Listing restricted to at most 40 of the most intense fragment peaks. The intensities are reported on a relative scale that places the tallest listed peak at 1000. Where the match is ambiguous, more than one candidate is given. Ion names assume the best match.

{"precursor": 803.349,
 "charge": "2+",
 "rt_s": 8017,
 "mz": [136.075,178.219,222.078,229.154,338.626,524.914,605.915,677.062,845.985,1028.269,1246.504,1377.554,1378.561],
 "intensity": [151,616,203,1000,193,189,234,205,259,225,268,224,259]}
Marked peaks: {"229.15": "y2", "1246.50": "b11", "1377.55": "b12", "1378.56": "b12+i"}
Best match: GDVDMSEVEHFMPI
Chance of being right: 60%
Competing matches: none
Precursor neutral mass: 1604.683 Da

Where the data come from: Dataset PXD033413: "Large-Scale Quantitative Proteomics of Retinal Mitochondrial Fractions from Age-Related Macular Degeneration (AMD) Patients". Sample: Homo sapiens. Digestion protease: trypsin. Mass spectrometer: Orbitrap Fusion Lumos.